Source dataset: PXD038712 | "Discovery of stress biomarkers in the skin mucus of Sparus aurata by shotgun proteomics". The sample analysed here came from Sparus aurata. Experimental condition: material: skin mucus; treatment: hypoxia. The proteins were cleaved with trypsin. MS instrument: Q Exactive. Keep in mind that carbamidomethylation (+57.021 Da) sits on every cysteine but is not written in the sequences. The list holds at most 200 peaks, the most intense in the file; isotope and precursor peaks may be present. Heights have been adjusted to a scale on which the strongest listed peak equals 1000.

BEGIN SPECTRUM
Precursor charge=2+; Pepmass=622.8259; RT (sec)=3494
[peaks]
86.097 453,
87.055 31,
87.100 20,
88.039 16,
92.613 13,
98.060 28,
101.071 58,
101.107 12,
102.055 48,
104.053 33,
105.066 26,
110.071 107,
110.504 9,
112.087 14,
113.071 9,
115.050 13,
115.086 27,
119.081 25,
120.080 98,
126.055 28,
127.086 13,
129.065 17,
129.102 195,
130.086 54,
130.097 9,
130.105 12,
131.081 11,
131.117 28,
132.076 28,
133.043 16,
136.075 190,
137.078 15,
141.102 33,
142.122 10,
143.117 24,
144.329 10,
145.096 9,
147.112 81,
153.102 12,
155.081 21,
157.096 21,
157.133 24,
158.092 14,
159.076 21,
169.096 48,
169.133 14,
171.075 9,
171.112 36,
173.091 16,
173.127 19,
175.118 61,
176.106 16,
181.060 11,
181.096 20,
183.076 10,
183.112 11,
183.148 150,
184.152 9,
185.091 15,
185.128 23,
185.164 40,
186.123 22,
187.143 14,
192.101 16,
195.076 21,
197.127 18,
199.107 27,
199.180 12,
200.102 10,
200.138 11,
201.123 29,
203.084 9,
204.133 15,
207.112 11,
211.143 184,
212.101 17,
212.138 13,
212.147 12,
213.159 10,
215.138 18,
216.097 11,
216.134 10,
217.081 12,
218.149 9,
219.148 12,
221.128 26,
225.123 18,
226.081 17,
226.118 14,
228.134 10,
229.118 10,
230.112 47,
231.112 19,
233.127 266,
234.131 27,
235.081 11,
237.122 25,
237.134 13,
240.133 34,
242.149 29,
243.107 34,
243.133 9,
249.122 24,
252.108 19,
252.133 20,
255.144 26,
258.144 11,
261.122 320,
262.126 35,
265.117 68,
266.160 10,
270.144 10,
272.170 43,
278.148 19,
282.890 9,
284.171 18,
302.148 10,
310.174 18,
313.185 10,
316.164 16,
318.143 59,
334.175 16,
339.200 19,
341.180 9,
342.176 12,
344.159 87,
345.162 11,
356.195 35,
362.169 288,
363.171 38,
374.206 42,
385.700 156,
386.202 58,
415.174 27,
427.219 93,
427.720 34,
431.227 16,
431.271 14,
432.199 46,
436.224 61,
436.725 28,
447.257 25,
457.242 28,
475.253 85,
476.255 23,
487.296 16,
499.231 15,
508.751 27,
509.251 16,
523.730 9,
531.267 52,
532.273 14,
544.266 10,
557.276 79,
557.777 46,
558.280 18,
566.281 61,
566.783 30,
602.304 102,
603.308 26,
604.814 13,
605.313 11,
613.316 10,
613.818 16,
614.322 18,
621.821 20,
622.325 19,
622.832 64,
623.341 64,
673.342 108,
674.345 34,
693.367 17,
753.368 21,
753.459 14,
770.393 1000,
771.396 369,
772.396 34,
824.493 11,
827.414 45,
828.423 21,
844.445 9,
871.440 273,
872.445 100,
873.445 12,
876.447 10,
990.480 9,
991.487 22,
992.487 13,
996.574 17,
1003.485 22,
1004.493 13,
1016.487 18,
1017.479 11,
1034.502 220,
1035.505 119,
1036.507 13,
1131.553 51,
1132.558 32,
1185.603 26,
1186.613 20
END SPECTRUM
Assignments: 175.118 = y1 +R; 272.170 = y2 +P; 432.199 = y3 +C; 531.267 = y4 +V; 602.304 = y5 +A; 673.342 = y6 +A; 770.393 = y7 +P; 385.700 = y7++; 871.440 = y8 +T; 436.224 = y8++; 1034.502 = y9 +Y; 1131.553 = y10 +P; 566.281 = y10++; 211.143 = b2 +IP; 374.206 = b3 +Y; 475.253 = b4 +T; 158.092 = y1-NH3; 255.144 = y2-NH3; 415.174 = y3-NH3; 753.368 = y7-NH3; 427.219 = y8-H2O++; 1016.487 = y9-H2O; 508.751 = y9-H2O++; 557.276 = y10-H2O++; 356.195 = b3-H2O; 457.242 = b4-H2O; 183.148 = a2; 447.257 = a4; 613.818 = p-H2O++; 141.102 = int. PA-CO; 143.117 = int. AV-CO; 169.096 = int. PA; 171.112 = int. AV; 181.096 = int. TP-H2O; 199.107 = int. TP; 233.127 = int. PY-CO; 237.122 = int. YT-CO; 240.133 = int. PAA; 242.149 = int. AAV; 252.133 = int. TPA-H2O; 261.122 = int. PY; 265.117 = int. YT; 270.144 = int. TPA; 339.200 = int. PAAV; 341.180 = int. TPAA; 344.159 = int. PYT-H2O; 362.169 = int. PYT; 499.231 = int. PAAVC; 86.097 = imm L/I; 112.087 = imm R-NH3; 133.043 = imm C(cam); 136.075 = imm Y; 87.100 = imm L/I isotope; 137.078 = imm Y isotope; 184.152 = a2 isotope; 212.147 = b2 isotope; 234.131 = int. PY-CO isotope; 262.126 = int. PY isotope; 345.162 = int. PYT-H2O isotope; 363.171 = int. PYT isotope; 386.202 = y7++ isotope; 427.720 = y8-H2O++ isotope; 436.725 = y8++ isotope; 476.255 = b4 isotope; 509.251 = y9-H2O++ isotope; 532.273 = y4 isotope; 557.777 = y10-H2O++ isotope; 558.280 = y10-H2O++ 2nd isotope; 566.783 = y10++ isotope; 603.308 = y5 isotope; 614.322 = p-H2O++ isotope; 674.345 = y6 isotope; 771.396 = y7 isotope; 772.396 = y7 2nd isotope; 872.445 = y8 isotope; 873.445 = y8 2nd isotope; 1035.505 = y9 isotope; 1036.507 = y9 2nd isotope; 1132.558 = y10 isotope
Hits: {"IPYTPAAVCPR": 0.99}
Calculated monoisotopic mass: 1243.6383 Da
Precursor mass error: -0.9 ppm
Share of listed intensity explained: 70%
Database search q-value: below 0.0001
From protein: UDP-glucose 6-dehydrogenase (UGDH, A0A671TG73)
Protein's organism: Sparus aurata
Observed mass: 1243.637 Da
Stretches of unproven order: none